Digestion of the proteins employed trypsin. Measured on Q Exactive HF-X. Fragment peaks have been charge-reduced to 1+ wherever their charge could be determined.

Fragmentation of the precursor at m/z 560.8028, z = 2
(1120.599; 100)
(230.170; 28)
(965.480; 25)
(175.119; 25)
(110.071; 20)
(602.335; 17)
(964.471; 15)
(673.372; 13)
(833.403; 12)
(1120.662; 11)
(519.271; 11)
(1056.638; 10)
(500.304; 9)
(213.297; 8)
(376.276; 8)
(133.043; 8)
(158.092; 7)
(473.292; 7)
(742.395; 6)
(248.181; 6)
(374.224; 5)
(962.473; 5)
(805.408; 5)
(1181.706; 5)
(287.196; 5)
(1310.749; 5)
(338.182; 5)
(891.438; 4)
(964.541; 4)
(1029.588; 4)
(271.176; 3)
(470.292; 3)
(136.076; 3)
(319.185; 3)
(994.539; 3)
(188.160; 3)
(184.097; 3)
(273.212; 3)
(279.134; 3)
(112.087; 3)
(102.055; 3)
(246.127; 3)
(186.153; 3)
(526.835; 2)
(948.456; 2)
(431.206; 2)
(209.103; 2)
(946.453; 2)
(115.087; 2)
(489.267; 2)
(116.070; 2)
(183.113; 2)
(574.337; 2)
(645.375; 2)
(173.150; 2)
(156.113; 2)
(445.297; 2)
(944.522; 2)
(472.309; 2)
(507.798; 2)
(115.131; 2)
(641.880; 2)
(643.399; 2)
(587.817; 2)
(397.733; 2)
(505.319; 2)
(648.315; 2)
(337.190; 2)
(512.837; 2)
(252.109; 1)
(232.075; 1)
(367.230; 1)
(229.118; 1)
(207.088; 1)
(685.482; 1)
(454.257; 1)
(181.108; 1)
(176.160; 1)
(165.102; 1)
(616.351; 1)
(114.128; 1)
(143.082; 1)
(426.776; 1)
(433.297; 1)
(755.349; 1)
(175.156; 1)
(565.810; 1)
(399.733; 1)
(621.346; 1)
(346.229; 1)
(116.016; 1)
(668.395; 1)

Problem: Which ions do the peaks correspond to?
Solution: y1 +R 175.119, y4 +AC[Carbamidomethyl]I 519.271, y5 +E 648.315, b2 +[TMT6plex]-GS 374.224, b3 +V 473.292, b4 +E 602.335, b5 +A 673.372, b6 +C[Carbamidomethyl] 833.403, y1-NH3 158.092, y2-NH3 271.176, y3-NH3 431.206, a2 346.229, a3 445.297, a4 574.337, a5 645.375, a6 805.408, parent 1120.599, imm E 102.055, imm R-NH3 112.087, imm C(cam) 133.043, intact tag 230.170

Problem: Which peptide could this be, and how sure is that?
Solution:
  [TMT6plex]-GSVEAC[Carbamidomethyl]IR, 99%

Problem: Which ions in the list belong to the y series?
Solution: y1, y4 and y5.

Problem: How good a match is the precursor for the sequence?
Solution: Computed m/z 560.8027, giving +0.1 ppm error.